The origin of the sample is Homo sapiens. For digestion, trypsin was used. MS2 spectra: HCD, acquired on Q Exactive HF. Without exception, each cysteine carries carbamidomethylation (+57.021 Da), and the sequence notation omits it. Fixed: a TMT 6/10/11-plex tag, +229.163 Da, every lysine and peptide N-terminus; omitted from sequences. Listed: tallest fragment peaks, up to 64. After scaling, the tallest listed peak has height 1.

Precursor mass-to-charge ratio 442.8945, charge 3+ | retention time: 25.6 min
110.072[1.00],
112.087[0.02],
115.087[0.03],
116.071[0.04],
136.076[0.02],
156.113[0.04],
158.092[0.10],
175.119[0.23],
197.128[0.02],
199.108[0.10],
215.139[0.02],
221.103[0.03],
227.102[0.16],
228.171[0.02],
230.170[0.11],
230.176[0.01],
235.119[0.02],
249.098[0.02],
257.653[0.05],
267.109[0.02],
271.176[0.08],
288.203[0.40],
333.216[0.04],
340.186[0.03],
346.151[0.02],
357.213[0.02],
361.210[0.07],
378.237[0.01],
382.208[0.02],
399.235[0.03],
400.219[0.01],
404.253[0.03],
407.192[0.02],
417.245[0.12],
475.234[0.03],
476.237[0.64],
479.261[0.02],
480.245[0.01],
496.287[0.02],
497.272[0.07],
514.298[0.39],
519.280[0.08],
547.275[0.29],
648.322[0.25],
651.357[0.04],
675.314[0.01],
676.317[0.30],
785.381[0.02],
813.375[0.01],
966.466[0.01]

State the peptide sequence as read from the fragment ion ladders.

From precursor m/z 442.8945 and charge 3+, the neutral mass comes to 1325.662 Da.

y-ion ladder, read starting at the C-terminus, from H2O plus a proton (19.018):
y1 175.119: +156.101 = R
y2 288.203: +113.084 = L/I
y3 417.245: +129.042 = E
y4 514.298: +97.053 = P
y5 651.357: +137.059 = H
y(n) 966.466: +315.109 = a gap (could be E + W, in either order)
Spacing between the final y ion and MH+: 360.20 = M with the terminal +229.16

b ions, from the N-terminus, starting at a proton (1.007):
b1 361.210: +360.203 = M with the terminal +229.16
b2 476.237: +115.027 = D
b3 547.275: +71.038 = A
b4 676.317: +129.042 = E
b5 813.375: +137.058 = H

The matched peptide is MDAEHPELR, calculated mass 1325.660 Da. The mass differences alone cannot distinguish L from I.

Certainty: almost certain
Assigned peaks: 110.07 imm. H, 112.09 imm. R-NH3, 158.09 y(1)-NH3, 175.12 y(1), 199.11 internal-PE-CO, 227.10 internal-PE, 230.17 tag ion, 235.12 internal-HP, 249.10 internal-EH-H2O, 257.65 y(4)(2+), 267.11 internal-EH, 271.18 y(2)-NH3, 288.20 y(2), 333.22 a(1), 340.19 internal-PEL, 361.21 b(1), 399.24 y(3)-H2O, 400.22 y(3)-NH3, 407.19 b(5)(2+), 417.25 y(3), 476.24 b(2), 496.29 y(4)-H2O, 497.27 y(4)-NH3, 514.30 y(4), 519.28 a(3), 547.28 b(3), 648.32 a(4), 651.36 y(5), 676.32 b(4), 785.38 a(5), 813.38 b(5), 966.47 y(8)